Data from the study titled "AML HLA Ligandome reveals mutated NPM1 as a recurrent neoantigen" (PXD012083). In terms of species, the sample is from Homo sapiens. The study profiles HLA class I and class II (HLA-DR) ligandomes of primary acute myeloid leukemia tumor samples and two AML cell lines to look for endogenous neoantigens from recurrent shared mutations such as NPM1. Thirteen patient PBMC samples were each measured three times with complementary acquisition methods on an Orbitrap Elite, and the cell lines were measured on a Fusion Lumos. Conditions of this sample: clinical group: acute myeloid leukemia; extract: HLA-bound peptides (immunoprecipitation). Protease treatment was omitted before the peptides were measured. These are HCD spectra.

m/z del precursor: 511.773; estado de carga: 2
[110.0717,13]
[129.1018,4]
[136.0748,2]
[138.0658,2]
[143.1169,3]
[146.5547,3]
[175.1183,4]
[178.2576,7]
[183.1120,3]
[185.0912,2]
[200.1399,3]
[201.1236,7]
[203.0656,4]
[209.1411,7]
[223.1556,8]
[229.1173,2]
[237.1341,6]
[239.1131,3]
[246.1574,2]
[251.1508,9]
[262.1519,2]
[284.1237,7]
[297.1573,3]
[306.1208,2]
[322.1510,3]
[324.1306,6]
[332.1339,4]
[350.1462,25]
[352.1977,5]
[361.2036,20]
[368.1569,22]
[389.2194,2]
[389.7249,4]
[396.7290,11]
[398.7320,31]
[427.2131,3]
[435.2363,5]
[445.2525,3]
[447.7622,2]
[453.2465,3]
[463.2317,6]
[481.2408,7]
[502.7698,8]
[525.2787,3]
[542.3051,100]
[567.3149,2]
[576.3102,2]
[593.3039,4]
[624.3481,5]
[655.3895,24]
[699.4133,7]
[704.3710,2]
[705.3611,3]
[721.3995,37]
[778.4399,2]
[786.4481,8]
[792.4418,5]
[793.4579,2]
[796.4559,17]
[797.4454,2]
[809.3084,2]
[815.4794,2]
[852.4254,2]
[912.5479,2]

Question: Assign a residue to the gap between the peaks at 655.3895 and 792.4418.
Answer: A difference of 137.0523 is observed; it matches histidine (H), residue mass 137.0589.

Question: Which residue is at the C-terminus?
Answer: R (arginine).

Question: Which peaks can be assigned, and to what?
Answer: y1 = 175.1183, y2 = 246.1574, y4 = 445.2525, y5 = 542.3051, y6 = 655.3895, y7 = 792.4418, y7 2+ = 396.7290, b3 = 368.1569, b4 = 481.2408, y5-NH3 = 525.2787, b3-H2O = 350.1462, b4-H2O = 463.2317, a4 = 453.2465, prec-H2O 2+ = 502.7698, internal HL-CO = 223.1556, internal TH = 239.1131, internal HL = 251.1508, internal PAQ = 297.1573, internal THL = 352.1977, Imm-H = 110.0717

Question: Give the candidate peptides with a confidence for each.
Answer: ETHLPAQAR (99%)

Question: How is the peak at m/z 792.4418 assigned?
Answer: Ion y7 is the peak at m/z 792.4418: the last 7 residues (HLPAQAR), charge 1+.

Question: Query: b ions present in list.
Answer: b3 and b4.